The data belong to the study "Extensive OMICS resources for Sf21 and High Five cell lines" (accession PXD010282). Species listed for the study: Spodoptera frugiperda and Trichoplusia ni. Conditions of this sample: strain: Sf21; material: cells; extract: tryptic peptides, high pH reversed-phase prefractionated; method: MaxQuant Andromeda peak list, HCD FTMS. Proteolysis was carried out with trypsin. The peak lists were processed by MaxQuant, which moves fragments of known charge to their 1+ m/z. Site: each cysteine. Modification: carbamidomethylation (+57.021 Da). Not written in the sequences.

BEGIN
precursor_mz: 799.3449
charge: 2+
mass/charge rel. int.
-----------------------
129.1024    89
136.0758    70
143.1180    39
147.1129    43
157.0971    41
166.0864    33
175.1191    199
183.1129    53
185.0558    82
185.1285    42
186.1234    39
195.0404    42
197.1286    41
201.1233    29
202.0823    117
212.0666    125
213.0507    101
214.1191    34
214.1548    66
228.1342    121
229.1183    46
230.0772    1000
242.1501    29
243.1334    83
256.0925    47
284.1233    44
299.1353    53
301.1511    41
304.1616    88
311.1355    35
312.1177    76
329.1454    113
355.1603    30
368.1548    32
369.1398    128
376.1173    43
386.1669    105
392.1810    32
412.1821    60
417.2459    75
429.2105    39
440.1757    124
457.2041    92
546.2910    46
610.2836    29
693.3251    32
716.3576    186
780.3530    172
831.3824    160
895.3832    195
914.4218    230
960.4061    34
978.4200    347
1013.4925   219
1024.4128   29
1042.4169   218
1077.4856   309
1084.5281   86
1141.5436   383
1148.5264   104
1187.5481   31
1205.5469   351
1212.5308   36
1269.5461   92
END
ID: DNVGAVM(ox)DSM(ox)ELER
Reliability: near certain
Modified residues: oxidation on M7 and oxidation on M10 | Error: -0.5 ppm | Backbone bonds with an ion: 12 of 13
Interpreted peaks: 230.0772 [b2], 1205.5469 [y11-CH4SO], 978.4200 [y8-CH4SO], 1077.4856 [y9-CH4SO], 1042.4169 [y8], 175.1191 [y1], 895.3832 [y7], 716.3576 [y6-CH4SO], 780.3530 [y6], 831.3824 [y7-CH4SO], 369.1398 [b4-NH3], 212.0666 [b2-H2O], 440.1757 [b5-NH3], 228.1342 [int VGA], 202.0823 [a2], 329.1454 [b3], 386.1669 [b4], 1148.5264 [y10-CH4SO], 213.0507 [b2-NH3], 457.2041 [b5], 1269.5461 [y11], 129.1024 [int VG-CO], 304.1616 [y2], 243.1334 [int EL], 312.1177 [b3-NH3], 417.2459 [y3], 546.2910 [y4], 301.1511 [a3], 157.0971 [int VG], 186.1234 [int NV-CO], 429.2105 [a5], 1212.5308 [y10], 311.1355 [b3-H2O], 214.1191 [int NV], 368.1548 [b4-H2O], 693.3251 [y5], 1024.4128 [y8-H2O]